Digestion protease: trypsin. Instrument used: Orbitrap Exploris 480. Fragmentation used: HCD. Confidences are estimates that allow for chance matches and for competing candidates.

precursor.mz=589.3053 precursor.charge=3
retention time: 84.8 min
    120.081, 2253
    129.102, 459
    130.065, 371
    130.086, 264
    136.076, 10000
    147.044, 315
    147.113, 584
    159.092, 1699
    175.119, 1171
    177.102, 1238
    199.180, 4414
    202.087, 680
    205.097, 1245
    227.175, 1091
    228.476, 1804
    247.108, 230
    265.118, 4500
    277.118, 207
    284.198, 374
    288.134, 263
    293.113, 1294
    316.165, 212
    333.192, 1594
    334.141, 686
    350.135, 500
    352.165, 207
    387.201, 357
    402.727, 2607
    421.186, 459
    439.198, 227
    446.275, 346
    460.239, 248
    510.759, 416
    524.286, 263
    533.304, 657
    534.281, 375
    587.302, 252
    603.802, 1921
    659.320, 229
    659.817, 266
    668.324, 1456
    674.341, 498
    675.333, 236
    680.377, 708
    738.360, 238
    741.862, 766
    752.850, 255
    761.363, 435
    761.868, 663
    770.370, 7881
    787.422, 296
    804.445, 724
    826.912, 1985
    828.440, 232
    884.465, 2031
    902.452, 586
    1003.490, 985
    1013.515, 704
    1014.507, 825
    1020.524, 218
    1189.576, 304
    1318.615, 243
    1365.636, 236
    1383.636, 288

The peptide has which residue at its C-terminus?
Arginine, symbol R.

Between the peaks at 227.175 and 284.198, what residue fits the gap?
The gap amounts to 57.023; the matching residue is glycine (G) at residue mass 57.021.

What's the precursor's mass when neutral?
1764.894 Da, found by subtracting 1.00728 from the m/z and multiplying the difference by 3.

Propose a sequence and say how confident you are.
{"LLGFEWTDLSSWRR": "99%"}

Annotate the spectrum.
y12++ (770.370), a2+ (199.180), y6++ (402.727), F immonium (120.081), y13++ (826.912), y9++ (603.802), W immonium (159.092), y10++ (668.324), internal GF (205.097), internal GF-CO (177.102), y1+ (175.119), b2+ (227.175), y8-NH3+ (1003.490), y11++ (741.862), y6+ (804.445), internal GFE (334.141), y12-H2O++ M+1 (761.868), y7-NH3+ (902.452), y5-NH3+ (674.341), y12-H2O++ (761.363), y8++ (510.759), b3+ (284.198), y9-NH3+ (1189.576), y6-NH3+ (787.422), y10-NH3++ (659.817), internal WT (288.134), y4-NH3+ (587.302), y7++ (460.239), y10-NH3+ (1318.615), y10-H2O++ (659.320), y8+ (1020.524), internal FE (277.118)
Probably co-isolated: YEGFFSLWK (2+), giving y1+ (147.113), b2+ (293.113), y2+ (333.192), b3+ (350.135), y3+ (446.275), y4+ (533.304), y5+ (680.377), y7+ (884.465)